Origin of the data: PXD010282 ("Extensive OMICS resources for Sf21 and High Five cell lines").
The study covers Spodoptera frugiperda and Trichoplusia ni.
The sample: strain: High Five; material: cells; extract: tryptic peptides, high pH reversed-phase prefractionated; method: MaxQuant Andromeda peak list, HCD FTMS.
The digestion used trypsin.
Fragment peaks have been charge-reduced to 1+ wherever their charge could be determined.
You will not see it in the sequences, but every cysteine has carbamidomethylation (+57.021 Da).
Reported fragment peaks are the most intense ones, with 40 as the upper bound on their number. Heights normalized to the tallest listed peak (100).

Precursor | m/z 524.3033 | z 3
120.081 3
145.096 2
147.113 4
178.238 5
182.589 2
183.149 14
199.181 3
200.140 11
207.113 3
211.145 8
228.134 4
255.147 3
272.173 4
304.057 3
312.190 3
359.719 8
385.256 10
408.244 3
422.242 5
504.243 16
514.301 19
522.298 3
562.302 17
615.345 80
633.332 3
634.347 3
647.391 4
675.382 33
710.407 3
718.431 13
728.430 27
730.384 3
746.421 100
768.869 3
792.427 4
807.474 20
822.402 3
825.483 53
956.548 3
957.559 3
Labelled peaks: 272.173 [y_2 +PR], 385.256 [y_3 +L], 514.301 [y_4 +E], 615.345 [y_5 +T], 728.430 [y_6 +L], 825.483 [y_7 +P], 562.302 [b_4], 675.382 [b_5 +L], 746.421 [b_6 +A], 422.242 [b_7^2 +P], 956.548 [b_8 +L], 255.147 [y_2-NH3], 807.474 [y_7-H2O], 647.391 [a_5], 718.431 [a_6], 183.149 [PL-CO internal], 211.145 [PL internal], 312.190 [PLT internal], 957.559 [b_8 isotope]
Possible peptides:
  YRELLAPLTELPR [high]
Modified residues: none
Formula: C72H119N19O20
Monoisotopic mass: 1569.8879 Da
Precursor error: +0.1 ppm
Share of listed intensity explained: 82%
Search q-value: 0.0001
Protein's organism: Trichoplusia ni
Precursor neutral mass: 1569.888 Da
Order taken from the database: Y1-L4, P12-R13